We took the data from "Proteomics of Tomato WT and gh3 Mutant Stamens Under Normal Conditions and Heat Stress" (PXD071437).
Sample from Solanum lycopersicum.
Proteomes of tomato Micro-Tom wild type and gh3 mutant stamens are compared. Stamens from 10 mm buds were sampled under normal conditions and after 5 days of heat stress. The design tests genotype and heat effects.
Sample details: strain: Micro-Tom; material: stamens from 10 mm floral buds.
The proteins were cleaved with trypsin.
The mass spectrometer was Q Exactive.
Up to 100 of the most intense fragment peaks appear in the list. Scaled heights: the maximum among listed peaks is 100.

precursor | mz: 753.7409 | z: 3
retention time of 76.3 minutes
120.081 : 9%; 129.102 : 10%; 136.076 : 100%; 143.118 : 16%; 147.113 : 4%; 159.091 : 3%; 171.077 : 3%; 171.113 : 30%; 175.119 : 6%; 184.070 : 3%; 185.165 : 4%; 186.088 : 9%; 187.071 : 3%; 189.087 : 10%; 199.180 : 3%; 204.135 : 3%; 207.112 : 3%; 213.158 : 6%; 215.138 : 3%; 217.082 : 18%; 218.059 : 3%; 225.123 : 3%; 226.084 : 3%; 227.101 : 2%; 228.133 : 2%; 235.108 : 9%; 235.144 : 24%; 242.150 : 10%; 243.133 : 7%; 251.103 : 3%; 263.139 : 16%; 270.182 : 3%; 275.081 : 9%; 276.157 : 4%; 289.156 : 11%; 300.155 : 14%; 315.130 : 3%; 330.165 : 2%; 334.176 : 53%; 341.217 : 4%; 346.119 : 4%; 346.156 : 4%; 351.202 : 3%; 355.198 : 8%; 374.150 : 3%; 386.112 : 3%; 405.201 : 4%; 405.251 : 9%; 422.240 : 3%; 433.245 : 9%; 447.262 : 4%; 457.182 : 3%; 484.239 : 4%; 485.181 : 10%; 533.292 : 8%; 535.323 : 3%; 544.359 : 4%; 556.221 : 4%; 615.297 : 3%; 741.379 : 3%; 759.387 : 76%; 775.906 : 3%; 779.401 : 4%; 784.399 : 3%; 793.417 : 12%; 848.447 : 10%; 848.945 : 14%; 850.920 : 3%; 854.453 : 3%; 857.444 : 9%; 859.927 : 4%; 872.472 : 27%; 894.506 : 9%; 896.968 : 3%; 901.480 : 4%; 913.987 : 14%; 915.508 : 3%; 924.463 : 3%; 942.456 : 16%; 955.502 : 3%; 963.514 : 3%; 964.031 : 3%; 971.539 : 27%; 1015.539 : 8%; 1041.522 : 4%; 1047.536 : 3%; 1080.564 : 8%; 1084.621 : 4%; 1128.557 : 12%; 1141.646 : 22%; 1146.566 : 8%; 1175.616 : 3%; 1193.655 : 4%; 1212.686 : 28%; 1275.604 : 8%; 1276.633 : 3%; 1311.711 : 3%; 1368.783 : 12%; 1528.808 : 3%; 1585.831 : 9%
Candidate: VAYVLQGC[Carbamidomethyl]GVAGIVLPEKEEK [0.99]
Chemical formula: C101H167N25O31S | Monoisotopic mass: 2258.1981 Da | Error: +1.2 ppm | Intensity explained: 72% | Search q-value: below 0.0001 | Source protein: Cupin type-1 domain-containing protein (A0A3Q7J166) | Taxon: Solanum lycopersicum | Neutral mass: 2258.201 Da | Order not shown by the fragments: G9-V10, P16-E17
Ions assigned: y1 = 147.11; y2 = 276.16; y3 = 405.20; y4 = 533.29; y6 = 759.39; y7 = 872.47; y8 = 971.54; y9 = 1084.62; y10 = 1141.65; y11 = 1212.69; y13 = 1368.78; y14 = 1528.81; y15 = 1585.83; y15(2+) = 793.42; y16(2+) = 857.44; y17(2+) = 913.99; y18(2+) = 963.51; y20(2+) = 1080.56; b2 = 171.11; b3 = 334.18; b4 = 433.25; b10 = 1047.54; y1-H2O = 129.10; y6-H2O = 741.38; y7-H2O = 854.45; y16-H2O(2+) = 848.45; a2 = 143.12; a4 = 405.25; VL-CO internal = 185.17; QG internal = 186.09; AY-CO internal = 207.11; VL internal = 213.16; GC[Carbamidomethyl] internal = 218.06; PE internal = 227.10; GVA internal = 228.13; AY internal = 235.11; YV-CO internal = 235.14; LQ internal = 242.15; YV internal = 263.14; GIV internal = 270.18; GC[Carbamidomethyl]G internal = 275.08; VLQ internal = 341.22; QGC[Carbamidomethyl] internal = 346.12; PEK internal = 355.20; GC[Carbamidomethyl]GV internal = 374.15; AYVL internal = 447.26; PEKE internal = 484.24; imm(Y) = 136.08; y16-H2O(2+) M+1 = 848.95